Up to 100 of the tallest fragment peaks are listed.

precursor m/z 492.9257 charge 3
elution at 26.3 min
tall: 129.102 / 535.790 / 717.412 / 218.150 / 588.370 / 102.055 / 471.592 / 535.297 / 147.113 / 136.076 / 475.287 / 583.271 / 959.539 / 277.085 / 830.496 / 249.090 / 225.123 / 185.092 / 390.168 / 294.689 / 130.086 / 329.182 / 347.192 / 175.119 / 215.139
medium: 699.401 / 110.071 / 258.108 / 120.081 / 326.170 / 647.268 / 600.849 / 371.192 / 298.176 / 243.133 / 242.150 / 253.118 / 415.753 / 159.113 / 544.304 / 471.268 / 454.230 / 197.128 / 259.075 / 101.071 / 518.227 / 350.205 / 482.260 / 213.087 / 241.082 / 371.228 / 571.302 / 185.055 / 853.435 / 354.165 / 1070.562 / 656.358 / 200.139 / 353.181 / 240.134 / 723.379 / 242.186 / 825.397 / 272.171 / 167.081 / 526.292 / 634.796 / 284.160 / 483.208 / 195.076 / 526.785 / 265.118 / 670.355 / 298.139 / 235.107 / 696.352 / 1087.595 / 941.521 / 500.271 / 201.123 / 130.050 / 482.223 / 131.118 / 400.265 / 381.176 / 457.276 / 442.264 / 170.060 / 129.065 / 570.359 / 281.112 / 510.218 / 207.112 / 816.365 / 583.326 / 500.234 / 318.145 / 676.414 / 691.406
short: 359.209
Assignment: M(ox)ELQEIQ(deam)LKEAK
Confidence in the match: toss-up, 50%
Runners-up: M(ox)EIQEIQ(deam)LKEAK [toss-up, 50%]
Ion assignments (top candidate): 101.07 = Imm-Q | 102.06 = Imm-E | 129.10 = y1-H2O | 130.09 = y1-NH3 | 147.11 = y1 | 200.14 = y2-H2O | 201.12 = y2-NH3 | 213.09 = b2-CH4SO | 215.14 = internal-EL-CO | 218.15 = y2 | 225.12 = internal-EL-H2O | 242.15 = internal-LQ | 242.19 = internal-LK | 243.13 = internal-EL | 249.09 = a2 | 258.11 = internal-QE | 259.08 = b2-H2O | 277.09 = b2 | 294.69 = y5^2 | 326.17 = b3-CH4SO | 329.18 = y3-H2O | 347.19 = y3 | 350.21 = y6-H2O^2 | 353.18 = internal-ELQ-H2O | 359.21 = y6^2 | 371.19 = internal-ELQ | 371.23 = internal-Q(deam)LK | 390.17 = b3 | 415.75 = y7^2 | 442.26 = internal-LKEA | 454.23 = b4-CH4SO | 457.28 = y4-H2O | 471.27 = y8-H2O^2 | 471.59 = precursor-CH4SO^3 | 475.29 = y4 | 500.23 = internal-ELQE | 500.27 = internal-Q(deam)LKE | 518.23 = b4 | 535.30 = y9-H2O^2 | 535.79 = y9-NH3^2 | 544.30 = y9^2 | 570.36 = y5-H2O | 583.27 = b5-CH4SO | 588.37 = y5 | 600.85 = y10^2 | 647.27 = b5 | 656.36 = y11-H2O^2 | 696.35 = b6-CH4SO | 699.40 = y6-H2O | 717.41 = y6 | 825.40 = b7-CH4SO | 830.50 = y7 | 941.52 = y8-H2O | 959.54 = y8 | 1070.56 = y9-NH3 | 1087.60 = y9

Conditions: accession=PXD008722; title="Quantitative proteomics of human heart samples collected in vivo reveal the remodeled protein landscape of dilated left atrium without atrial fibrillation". Sample origin: Homo sapiens. The sample: material: right atrium biopsy; clinical group: mitral valve regurgitation; fraction: 9. The proteins were cleaved with trypsin. Tandem mass spectra were obtained on Q Exactive by means of HCD fragmentation.